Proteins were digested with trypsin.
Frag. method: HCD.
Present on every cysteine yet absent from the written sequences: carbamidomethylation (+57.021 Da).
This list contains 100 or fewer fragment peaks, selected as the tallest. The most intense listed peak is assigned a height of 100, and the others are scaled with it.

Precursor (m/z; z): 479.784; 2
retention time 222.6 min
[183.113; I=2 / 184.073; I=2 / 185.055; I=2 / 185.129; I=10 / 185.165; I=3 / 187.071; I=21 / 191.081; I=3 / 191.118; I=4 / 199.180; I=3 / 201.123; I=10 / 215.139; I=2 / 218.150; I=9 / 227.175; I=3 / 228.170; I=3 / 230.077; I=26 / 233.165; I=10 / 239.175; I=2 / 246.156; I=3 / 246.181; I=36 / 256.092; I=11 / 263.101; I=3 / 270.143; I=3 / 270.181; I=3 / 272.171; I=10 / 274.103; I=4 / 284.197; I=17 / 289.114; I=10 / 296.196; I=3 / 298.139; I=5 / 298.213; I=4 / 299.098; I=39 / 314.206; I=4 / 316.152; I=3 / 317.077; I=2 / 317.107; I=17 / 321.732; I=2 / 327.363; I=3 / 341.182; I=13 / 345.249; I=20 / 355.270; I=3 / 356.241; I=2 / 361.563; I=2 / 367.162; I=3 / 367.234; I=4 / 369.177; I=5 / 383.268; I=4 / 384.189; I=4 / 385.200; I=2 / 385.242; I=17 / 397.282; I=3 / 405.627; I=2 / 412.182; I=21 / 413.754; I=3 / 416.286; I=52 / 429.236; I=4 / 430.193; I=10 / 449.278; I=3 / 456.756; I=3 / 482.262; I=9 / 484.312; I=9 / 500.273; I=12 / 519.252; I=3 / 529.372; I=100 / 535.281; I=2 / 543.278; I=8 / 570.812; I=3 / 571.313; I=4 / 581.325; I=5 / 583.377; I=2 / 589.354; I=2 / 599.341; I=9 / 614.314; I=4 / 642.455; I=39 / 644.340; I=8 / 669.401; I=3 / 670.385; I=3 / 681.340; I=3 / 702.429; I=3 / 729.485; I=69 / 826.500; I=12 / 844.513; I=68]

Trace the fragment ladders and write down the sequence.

Precursor: m/z 479.784; charge: 2+; neutral mass: 957.553 Da.

y ions in order from the C-terminus, measured from water plus a proton (19.018):
y2 246.181: +227.163 = a gap that fits K + V (order open)
y3 345.249: +99.068 = V
y4 416.286: +71.037 = A
y5 529.372: +113.086 = L/I
y6 642.455: +113.083 = L/I
y7 729.485: +87.030 = S
y8 844.513: +115.028 = D
From: last y ion; to: whole peptide (MH+); difference: 114.05 = a gap consistent with N, or G + G

The b series goes from the N-terminus, and its starting value is a proton (1.007):
b2 230.077: +229.070 = a gap that fits D + N (order open)
b3 317.107: +87.030 = S
b4 430.193: +113.086 = L/I
b5 543.278: +113.085 = L/I
b6 614.314: +71.036 = A
Whole peptide (MH+, less water) minus the last b ion: 326.24 = residues left unassigned

What the steps support is {114.05}DSLLAV{227.163}; they leave the rest open. I and L are not distinguished.

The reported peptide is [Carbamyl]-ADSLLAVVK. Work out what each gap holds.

114.05 = [Carbamyl]-A (calculated 114.043)
227.163 = VK (calculated 227.163)
Its calculated mass is 957.549 Da, and the precursor gives 957.553.

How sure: 99%
Fragment matches:
m/z 529.37: y(5)
m/z 729.49: y(7)
m/z 844.51: y(8)
m/z 416.29: y(4)
m/z 642.46: y(6)
m/z 299.10: b(3)-H2O
m/z 246.18: y(2)
m/z 230.08: b(2)
m/z 412.18: b(4)-H2O
m/z 345.25: y(3)
m/z 284.20: int. LAV
m/z 317.11: b(3)
m/z 385.24: int. SLLA
m/z 826.50: y(8)-H2O
m/z 430.19: b(4)
m/z 289.11: a(3)
m/z 185.13: int. LA
m/z 201.12: int. SL
m/z 543.28: b(5)
m/z 298.14: int. DSL-H2O
m/z 429.24: int. DSLL
m/z 298.21: int. LLA
m/z 383.27: int. LAVV
m/z 614.31: b(6)
m/z 314.21: int. SLL
m/z 397.28: int. LLAV
m/z 227.18: int. LL
m/z 199.18: int. LL-CO
m/z 316.15: int. DSL
m/z 228.17: y(2)-H2O
m/z 270.18: int. AVV
m/z 296.20: int. SLL-H2O
m/z 413.75: y(8)-H2O++
m/z 356.24: y(7)-H2O++
m/z 321.73: y(6)++
m/z 183.11: int. SL-H2O